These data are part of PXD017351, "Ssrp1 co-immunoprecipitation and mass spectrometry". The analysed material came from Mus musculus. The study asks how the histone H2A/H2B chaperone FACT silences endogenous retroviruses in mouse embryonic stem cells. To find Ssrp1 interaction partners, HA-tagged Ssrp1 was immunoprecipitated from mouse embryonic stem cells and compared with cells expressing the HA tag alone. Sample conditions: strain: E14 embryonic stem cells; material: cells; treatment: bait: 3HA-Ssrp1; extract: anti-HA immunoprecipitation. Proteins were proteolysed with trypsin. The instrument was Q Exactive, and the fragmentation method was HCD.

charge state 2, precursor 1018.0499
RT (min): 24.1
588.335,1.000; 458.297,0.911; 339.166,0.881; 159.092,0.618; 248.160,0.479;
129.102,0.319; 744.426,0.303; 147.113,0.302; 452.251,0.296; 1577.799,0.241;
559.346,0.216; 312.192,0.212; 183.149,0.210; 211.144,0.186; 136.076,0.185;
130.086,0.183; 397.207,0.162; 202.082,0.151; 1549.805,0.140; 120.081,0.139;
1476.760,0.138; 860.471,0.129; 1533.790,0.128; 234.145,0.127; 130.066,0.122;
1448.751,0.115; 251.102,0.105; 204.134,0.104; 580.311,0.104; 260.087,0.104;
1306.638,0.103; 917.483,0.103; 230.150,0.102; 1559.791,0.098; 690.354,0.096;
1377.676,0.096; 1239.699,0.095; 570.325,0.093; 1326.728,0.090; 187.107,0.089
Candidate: LREQYGLGPYEAVTPLTK
Confidence: 0.99
Modified residues: none | Mass error: +3.3 ppm | Cleavages seen: 9 of 17
Matched peaks: y1 at 147.113; y2 at 248.160; y4 at 458.297; y5 at 559.346; b5 at 690.354; b7 at 860.471; b8 at 917.483; b11 at 1306.638; b12 at 1377.676; b13 at 1476.760; b14 at 1577.799; y1-H2O at 129.102; y1-NH3 at 130.086; y2-H2O at 230.150; b14-H2O at 1559.791; a13 at 1448.751; a14 at 1549.805; internal TPL at 312.192; immonium Y at 136.076